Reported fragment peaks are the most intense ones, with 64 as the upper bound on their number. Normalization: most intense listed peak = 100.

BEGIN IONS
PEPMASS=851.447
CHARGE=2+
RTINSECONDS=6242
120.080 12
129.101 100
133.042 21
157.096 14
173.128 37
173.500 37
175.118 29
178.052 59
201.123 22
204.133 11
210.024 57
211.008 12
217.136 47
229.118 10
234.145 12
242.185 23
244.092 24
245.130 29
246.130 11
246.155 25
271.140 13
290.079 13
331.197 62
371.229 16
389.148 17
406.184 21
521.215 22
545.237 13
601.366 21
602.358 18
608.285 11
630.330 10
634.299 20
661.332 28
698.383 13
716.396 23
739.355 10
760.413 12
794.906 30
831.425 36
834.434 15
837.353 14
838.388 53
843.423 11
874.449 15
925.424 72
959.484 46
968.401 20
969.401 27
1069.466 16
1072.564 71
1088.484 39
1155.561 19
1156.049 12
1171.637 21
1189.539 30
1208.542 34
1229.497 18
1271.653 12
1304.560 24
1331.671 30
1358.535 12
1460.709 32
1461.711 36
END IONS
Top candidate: LKEC(cam)VLQDDLLEAR [0.99]
Mods: carbamidomethylation on C4 | Cleavages seen: 11 of 13 | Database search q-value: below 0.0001 | Source protein: Rho GTPase-activating protein 45 (Arhgap45, Q3TBD2) | Species: Mus musculus
Peak annotations: C(cam) immonium 133.042; y1 175.118; b2 242.185; y2 246.155; b3 371.229; EC(cam)V internal 389.148; y5 601.366; b5 630.330; y6-H2O 698.383; y6 716.396; y13²⁺ 794.906; y7 831.425; y8 959.484; y9 1072.564; y10 1171.637; y11 1331.671; y12 1460.709; y12+i 1461.711
Another precursor seems to contribute: GVNEDTYSGFLDC(cam)AR, charge 2, m/z 852.37; its peaks: b2 157.096; b3 271.140; y4 521.215; y5 634.299; y7 838.388; y8 925.424; y9 1088.484; y10 1189.539; y11 1304.560

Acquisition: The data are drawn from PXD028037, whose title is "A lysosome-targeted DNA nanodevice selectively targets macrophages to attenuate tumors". The sample was sourced from Mus musculus. Digest: trypsin. Acquisition details: instrument Orbitrap Fusion Lumos, fragmentation HCD.